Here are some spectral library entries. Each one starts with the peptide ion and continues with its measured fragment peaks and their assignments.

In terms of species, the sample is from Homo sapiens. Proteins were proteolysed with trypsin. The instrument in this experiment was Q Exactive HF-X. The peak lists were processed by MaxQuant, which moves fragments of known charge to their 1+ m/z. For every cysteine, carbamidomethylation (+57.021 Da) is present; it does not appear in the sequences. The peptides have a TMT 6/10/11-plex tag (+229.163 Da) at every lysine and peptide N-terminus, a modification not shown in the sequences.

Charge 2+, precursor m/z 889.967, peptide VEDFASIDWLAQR
101.0711 4 Imm-Q
103.0543 4
104.0529 8
110.0714 32
120.0809 64 Imm-F
133.0431 3
136.0620 5
136.0759 19
155.1180 3
158.0925 4 y1-NH3
159.0918 24 Imm-W
172.0717 3
173.1287 3
173.1498 7
175.1191 25 y1
175.1565 4
176.1599 5
178.0533 3
183.1131 5
183.1495 5
187.0719 4
188.1599 5
197.1290 5
199.1078 5
201.1236 11
212.1033 3
213.2372 4
213.2461 30
215.1030 5
217.0826 4
217.1373 4
228.1345 5
229.1187 4
229.1671 3
230.1704 100 cleaved tag
235.1078 3
237.1235 4
237.1348 3
248.1810 9
269.1244 4
286.1503 6 y2-NH3
298.1400 5
301.1299 4
301.2439 11 a1
329.2389 13 b1
331.1252 3
331.2181 3
345.1570 4
357.1890 4 y3-NH3
375.2009 4
376.2760 44
405.9757 3
405.9978 3
417.1422 4
430.2868 5 a2
450.2314 6
458.2588 3
458.2828 7 b2
473.3294 9
489.3604 25
519.2797 4
529.2931 4
530.3522 4
573.3082 24 b3
619.3995 3
620.4009 29
622.3271 5
643.8903 3
650.3212 23
673.3793 52 y5
701.4197 6
719.4703 11
720.3776 6 b4
749.3899 6
775.3934 17
791.4138 10 b5
792.4410 3
832.4019 11
860.4352 3 b6-H2O
864.4173 67
878.4462 10 b6
891.9501 6
916.3775 4
935.4682 5
977.5014 9
980.5054 3
992.0103 4
1059.5516 4 y9
1106.5577 28 b8
1110.4913 16
1154.1003 3
1206.6285 15 y10
1264.6458 3
1284.6475 4
1321.6500 5 y11
1334.1841 4
1425.6283 5
1450.6956 4 y12
1622.8036 25
2096.0500 18
Match confidence: secure